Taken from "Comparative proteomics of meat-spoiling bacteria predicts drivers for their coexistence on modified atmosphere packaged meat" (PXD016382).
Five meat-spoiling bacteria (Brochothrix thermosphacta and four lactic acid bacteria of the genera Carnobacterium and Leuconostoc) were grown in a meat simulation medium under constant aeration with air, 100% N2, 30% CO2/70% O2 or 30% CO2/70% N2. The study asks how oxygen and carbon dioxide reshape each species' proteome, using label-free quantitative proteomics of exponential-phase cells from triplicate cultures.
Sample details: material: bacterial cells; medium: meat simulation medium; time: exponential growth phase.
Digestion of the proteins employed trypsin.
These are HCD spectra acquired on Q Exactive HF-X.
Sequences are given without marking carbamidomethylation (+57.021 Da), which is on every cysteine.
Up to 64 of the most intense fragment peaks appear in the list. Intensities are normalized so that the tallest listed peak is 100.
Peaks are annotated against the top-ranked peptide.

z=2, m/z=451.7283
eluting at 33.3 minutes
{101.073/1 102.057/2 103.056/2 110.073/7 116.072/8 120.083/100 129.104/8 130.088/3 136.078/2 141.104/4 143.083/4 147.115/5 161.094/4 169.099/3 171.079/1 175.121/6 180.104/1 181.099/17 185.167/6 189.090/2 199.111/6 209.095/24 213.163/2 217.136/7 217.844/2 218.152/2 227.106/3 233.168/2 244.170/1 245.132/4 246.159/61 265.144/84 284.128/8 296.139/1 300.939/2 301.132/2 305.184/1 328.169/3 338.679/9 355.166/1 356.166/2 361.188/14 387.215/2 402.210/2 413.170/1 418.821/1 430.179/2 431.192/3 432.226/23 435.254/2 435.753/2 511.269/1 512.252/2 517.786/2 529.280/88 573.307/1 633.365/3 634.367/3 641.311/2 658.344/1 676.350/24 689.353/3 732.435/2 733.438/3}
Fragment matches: {"175.121": "y1 +R", "246.159": "y2 +A", "361.188": "y3 +D", "432.226": "y4 +A", "529.280": "y5 +P", "265.144": "y5^2+", "676.350": "y6 +F", "338.679": "y6^2+", "227.106": "b2 +EP", "511.269": "y5-H2O", "512.252": "y5-NH3", "658.344": "y6-H2O", "209.095": "b2-H2O", "356.166": "b3-H2O", "102.057": "a1", "199.111": "a2", "141.104": "internal PA-CO", "169.099": "internal PA", "217.136": "internal PF-CO", "245.132": "internal PF", "284.128": "internal PAD", "355.166": "internal PADA", "120.083": "imm. F"}
Peptide candidates:
1. EPFPADAR, 99%
Chemical formula: C40H59N11O13; Theoretical neutral mass: 901.4294 Da; Precursor mass error: +14.0 ppm; Matched intensity: 79%; Protein: ATP synthase subunit beta (atpD, A0AAW9JY46); Precursor neutral mass: 901.442 Da; Order not shown by the fragments: E1-P2